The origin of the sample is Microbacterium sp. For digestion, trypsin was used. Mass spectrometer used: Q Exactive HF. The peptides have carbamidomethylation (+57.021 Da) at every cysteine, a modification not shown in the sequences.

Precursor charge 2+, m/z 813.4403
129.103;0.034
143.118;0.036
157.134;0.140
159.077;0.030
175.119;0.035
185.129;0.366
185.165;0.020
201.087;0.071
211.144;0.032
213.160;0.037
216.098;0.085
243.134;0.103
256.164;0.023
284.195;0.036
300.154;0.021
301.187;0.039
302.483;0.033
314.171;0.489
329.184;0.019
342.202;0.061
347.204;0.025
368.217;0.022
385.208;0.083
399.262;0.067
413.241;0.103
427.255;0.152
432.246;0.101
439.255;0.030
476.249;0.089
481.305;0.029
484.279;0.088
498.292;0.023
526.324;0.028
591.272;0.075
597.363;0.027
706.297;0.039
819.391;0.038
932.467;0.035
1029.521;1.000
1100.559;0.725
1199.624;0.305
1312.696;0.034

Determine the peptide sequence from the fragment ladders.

Precursor record: m/z 813.4403 | charge 2+ | neutral mass 1624.866 Da.

In the y series, reading runs from the C-terminus and begins at water plus a proton (19.018):
y1 175.119: +156.101 = R
y3 347.204: +172.085 = perhaps A + T (order unknown)
y4 476.249: +129.045 = E
y5 591.272: +115.023 = D
y6 706.297: +115.025 = D
y7 819.391: +113.094 = L/I
y8 932.467: +113.076 = L/I
y9 1029.521: +97.054 = P
y10 1100.559: +71.038 = A
y11 1199.624: +99.065 = V
Spacing between the final y ion and MH+: 426.25 = unidentified residues

b-ion ladder, read starting at the N-terminus, from a single proton (1.007):
b2 185.129: +184.122 = perhaps A + L/I (order unknown)
b3 314.171: +129.042 = E
b4 427.255: +113.084 = L/I
b5 526.324: +99.069 = V
b6 597.363: +71.039 = A

That gives [184.122 Da]ELVAPLLDDE[172.085 Da]R; these steps do not settle the rest. Any L could be I.

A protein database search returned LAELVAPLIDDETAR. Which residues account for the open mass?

LA accounts for the 184.122 gap (calc. 184.121).
TA accounts for the 172.085 gap (calc. 172.085).
The whole peptide comes to 1624.867 Da, against 1624.866 measured.

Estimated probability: 0.99
Marked peaks: {"a2": 157.134, "y1": 175.119, "b2": 185.129, "internal LV-CO": 185.165, "internal AE": 201.087, "internal PL": 211.144, "internal LV": 213.160, "internal EL": 243.134, "internal LVA": 284.195, "b3": 314.171, "internal ELV": 342.202, "y3": 347.204, "a4": 399.262, "internal AELV": 413.241, "b4": 427.255, "internal PLID": 439.255, "y4": 476.249, "b5": 526.324, "y5": 591.272, "b6": 597.363, "y6": 706.297, "y7": 819.391, "y8": 932.467, "y9": 1029.521, "y10": 1100.559, "y11": 1199.624}